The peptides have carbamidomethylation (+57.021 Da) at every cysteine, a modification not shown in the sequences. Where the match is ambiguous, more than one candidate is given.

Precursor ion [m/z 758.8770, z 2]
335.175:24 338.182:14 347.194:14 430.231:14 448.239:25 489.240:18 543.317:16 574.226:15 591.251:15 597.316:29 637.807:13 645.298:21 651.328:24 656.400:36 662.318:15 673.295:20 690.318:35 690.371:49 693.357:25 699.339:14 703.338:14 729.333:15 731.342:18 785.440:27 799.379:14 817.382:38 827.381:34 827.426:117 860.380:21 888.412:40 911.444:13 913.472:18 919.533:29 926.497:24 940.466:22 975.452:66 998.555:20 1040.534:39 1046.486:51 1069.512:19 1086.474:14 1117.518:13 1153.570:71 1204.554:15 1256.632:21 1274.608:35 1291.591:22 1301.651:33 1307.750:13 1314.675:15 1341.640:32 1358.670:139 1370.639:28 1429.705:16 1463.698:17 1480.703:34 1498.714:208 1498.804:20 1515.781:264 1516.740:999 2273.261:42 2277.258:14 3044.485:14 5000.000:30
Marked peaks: 347.19 y3; 448.24 y4; 690.37 y6; 827.43 y7; 926.50 y8; 1040.53 y9; 1301.65 y11; 651.33 y11++; 1358.67 y12; 1429.71 y13; 591.25 b6; 690.32 b7; 827.38 b8; 940.47 b9; 1069.51 b10; 1370.64 b13; 430.23 y4-H2O; 1341.64 y12-NH3; 574.23 b6-NH3; 673.30 b7-NH3; 1516.74 precursor
Candidate peptides:
  SAGFNNVHLETAEK | 99%
Calculated mass: 1515.7318 Da; Precursor error: +5.1 ppm; Intensity explained: 54%; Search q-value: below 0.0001; Observed mass: 1515.739 Da
Another precursor seems to contribute: LLSSAASANDVNEAR, charge 2, m/z 759.38; its peaks: 489.24 y4; 543.32 b6; 703.34 y6; 817.38 y7; 975.45 y9; 1046.49 y10; 1117.52 y11; 1204.55 y12; 1291.59 y13

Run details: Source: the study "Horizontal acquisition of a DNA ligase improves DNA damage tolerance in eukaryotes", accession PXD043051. This sample is of Adineta vaga origin. Conditions of this sample: material: whole animal soluble protein extract. The proteins were cleaved with trypsin. Measured on timsTOF Pro.